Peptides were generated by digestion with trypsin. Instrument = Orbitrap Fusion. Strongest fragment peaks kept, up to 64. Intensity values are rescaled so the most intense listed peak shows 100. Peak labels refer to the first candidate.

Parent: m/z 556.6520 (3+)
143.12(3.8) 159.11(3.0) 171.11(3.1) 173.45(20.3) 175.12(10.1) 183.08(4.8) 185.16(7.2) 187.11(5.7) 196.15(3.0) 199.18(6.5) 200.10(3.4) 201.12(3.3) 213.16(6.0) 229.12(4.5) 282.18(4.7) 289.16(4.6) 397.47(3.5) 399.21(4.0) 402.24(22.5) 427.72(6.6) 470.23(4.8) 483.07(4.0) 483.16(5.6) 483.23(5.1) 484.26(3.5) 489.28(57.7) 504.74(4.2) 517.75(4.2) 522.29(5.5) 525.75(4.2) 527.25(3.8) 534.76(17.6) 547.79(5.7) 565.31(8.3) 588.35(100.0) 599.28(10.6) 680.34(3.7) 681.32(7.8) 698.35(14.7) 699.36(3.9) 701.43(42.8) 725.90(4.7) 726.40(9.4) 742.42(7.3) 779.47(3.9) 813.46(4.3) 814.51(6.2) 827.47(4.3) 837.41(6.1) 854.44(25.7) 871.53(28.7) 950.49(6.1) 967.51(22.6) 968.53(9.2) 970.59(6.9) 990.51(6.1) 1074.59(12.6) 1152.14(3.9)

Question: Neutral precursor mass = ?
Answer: Evaluating 3 × (m/z − 1.00728) gives 1666.934 Da.

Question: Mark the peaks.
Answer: 175.12 = y1 +R; 289.16 = y2 +N; 402.24 = y3 +L; 489.28 = y4 +S; 588.35 = y5 +V; 701.43 = y6 +I; 814.51 = y7 +L; 871.53 = y8 +G; 200.10 = b2 +AQ; 470.23 = b5 +GNV; 599.28 = b6 +E; 698.35 = b7 +V; 854.44 = b9 +VG; 967.51 = b10 +L; 183.08 = b2-NH3; 680.34 = b7-H2O; 681.32 = b7-NH3; 837.41 = b9-NH3; 950.49 = b10-NH3; 143.12 = internal-GL-CO; 159.11 = internal-VS-CO; 171.11 = internal-GL; 185.16 = internal-IV-CO; 187.11 = internal-VS; 201.12 = internal-SL; 213.16 = internal-IV; 229.12 = internal-VE

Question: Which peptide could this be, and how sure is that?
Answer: AQGNVEVVGLIVSLNR (prob. 99%)

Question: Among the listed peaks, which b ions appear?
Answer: b2, b5, b6, b7, b9 and b10.

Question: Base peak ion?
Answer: m/z 588.35 corresponds to y5, i.e. the last 5 residues (VSLNR), charge 1+.

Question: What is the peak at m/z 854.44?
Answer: Peak at m/z 854.44, assigned b9: the first 9 residues (AQGNVEVVG), charge 1+.